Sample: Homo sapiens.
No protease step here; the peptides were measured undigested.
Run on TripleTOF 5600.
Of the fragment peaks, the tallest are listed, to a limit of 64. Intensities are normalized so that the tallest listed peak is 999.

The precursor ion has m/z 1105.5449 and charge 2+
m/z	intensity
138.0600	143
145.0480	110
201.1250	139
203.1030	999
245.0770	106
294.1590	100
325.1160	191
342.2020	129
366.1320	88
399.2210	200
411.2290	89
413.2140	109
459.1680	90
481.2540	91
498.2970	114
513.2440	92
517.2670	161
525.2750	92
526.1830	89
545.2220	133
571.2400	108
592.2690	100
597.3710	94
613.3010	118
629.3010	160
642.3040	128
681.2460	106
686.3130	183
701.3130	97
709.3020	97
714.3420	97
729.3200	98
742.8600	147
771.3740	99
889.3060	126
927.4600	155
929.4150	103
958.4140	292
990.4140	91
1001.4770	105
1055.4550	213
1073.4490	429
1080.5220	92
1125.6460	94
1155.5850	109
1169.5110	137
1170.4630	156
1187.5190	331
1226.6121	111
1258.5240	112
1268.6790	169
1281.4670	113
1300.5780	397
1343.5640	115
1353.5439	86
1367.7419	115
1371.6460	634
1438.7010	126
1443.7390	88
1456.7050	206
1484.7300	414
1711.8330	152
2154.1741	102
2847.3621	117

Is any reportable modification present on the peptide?
No, nothing to report.

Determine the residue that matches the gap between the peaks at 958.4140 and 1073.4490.
The gap comes to 115.0350. The residue that fits is aspartate (D), residue mass 115.0269.

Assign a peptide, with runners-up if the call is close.
1. EEADIREDDNIAIIDVPVPS - 99%

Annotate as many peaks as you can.
y2 +PS at 203.10 | y4 +PV at 399.22 | y5 +V at 498.30 | y6 +D at 613.30 | y13 at 1367.74 | b6 at 714.34 | b8 +ED at 958.41 | b9 +D at 1073.45 | b10 +N at 1187.52 | b11 +I at 1300.58 | b12 +A at 1371.65 | b12^2+ at 686.31 | b13 +I at 1484.73 | b13^2+ at 742.86 | b9-H2O at 1055.46 | b10-H2O at 1169.51 | b10-NH3 at 1170.46 | b11-NH3^2+ at 642.30 | b12-H2O at 1353.54 | a13 at 1456.71 | ED internal at 245.08 | IID internal at 342.20 | DVPV internal at 411.23

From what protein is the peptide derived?
Integral membrane protein 2A (ITM2A, O43736), residues 113 to 132.

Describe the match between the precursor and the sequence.
The expected m/z is 1105.5448, making the error +0.1 ppm.

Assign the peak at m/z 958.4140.
m/z 958.4140 is assigned as b8, that is, the first 8 residues (EEADIRED), charge 1+.